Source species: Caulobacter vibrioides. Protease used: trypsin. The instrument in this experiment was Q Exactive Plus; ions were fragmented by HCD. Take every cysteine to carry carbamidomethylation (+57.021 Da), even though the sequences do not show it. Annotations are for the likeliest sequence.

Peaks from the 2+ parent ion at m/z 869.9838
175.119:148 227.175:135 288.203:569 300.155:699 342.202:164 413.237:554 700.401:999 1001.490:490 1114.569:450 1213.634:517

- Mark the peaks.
  y1	175.12
y2	288.20
y6	700.40
y9	1001.49
y10	1114.57
y11	1213.63
b3	300.16
b4	413.24
int. LL	227.18
int. DLL	342.20

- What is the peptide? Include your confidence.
  LADLLVLDADPTVDIR
Conf.: 99%

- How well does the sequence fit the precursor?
  theoretical_mz=869.9829; error=+1.0 ppm.

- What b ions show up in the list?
  b3 and b4.